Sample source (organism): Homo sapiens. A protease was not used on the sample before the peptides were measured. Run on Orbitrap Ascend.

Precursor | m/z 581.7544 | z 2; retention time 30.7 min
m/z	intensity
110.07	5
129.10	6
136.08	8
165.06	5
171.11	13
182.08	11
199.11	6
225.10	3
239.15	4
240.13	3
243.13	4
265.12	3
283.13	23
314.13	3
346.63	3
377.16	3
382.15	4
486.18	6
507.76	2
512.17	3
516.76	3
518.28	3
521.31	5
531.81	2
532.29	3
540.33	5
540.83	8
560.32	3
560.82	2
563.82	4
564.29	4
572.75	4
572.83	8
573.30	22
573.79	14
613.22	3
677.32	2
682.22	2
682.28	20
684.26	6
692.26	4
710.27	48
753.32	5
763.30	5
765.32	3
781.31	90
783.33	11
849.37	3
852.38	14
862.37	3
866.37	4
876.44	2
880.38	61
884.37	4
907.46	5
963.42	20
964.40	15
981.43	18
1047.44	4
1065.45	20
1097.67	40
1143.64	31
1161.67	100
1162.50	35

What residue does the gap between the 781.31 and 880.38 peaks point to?
Observed 99.07, residue mass 99.07, matched to valine (V).

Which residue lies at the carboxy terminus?
Y = tyrosine.

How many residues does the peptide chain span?
The peptide is 11 residues long.

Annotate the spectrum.
immonium H = 110.07; immonium Y = 136.08; a2 = 171.11; y1 = 182.08; b2 = 199.11; int(SH) = 225.10; y2-H2O = 265.12; y2 = 283.13; b3 = 314.13; b7-H2O^2+ = 346.63; b8-H2O^2+ = 382.15; b5 = 486.18; p-H2O^2+ = 572.75; y6 = 677.32; a7 = 682.28; b7-H2O = 692.26; b7 = 710.27; a8 = 753.32; b8-H2O = 763.30; b8 = 781.31; y8 = 849.37; a9 = 852.38; b9-H2O = 862.37; b9 = 880.38; b10-H2O = 963.42; y9 = 964.40; b10 = 981.43; y10-H2O = 1047.44; y10 = 1065.45; p = 1162.50

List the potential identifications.
PTDGDSHAVTY - near certain

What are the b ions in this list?
b2, b3, b5, b7, b8, b9 and b10.